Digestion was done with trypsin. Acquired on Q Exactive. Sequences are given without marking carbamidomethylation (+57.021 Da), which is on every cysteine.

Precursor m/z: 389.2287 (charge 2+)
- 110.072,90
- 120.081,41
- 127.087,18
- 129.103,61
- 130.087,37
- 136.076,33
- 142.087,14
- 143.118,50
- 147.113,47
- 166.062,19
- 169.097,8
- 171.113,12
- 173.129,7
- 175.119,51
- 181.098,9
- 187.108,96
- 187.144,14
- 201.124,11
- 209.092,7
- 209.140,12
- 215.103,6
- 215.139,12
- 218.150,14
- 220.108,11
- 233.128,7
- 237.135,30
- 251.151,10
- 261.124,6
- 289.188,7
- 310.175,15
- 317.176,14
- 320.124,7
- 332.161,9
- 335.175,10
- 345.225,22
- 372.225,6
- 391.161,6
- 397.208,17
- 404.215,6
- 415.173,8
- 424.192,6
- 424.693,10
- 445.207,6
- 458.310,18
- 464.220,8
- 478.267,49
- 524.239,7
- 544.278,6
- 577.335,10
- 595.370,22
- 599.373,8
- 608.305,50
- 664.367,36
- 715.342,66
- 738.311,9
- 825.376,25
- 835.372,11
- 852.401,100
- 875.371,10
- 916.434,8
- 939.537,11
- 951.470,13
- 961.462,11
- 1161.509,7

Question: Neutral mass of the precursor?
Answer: It comes to 776.443 Da, via (m/z − 1.00728) × 2.

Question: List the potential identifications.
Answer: ISVPYAK, very high

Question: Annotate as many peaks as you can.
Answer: y1-H2O (129.103), y1-NH3 (130.087), imm Y (136.076), y1 (147.113), a2 (173.129), b2 (201.124), y2 (218.150), y4 (478.267), y5 (577.335), y6 (664.367)
Probable second peptide in the scan: DVVHGNFSYK (3+), giving b2 (215.103), y2 (310.175), y3 (397.208), y4 (544.278), y6 (715.342), y7 (852.401), y8 (951.470)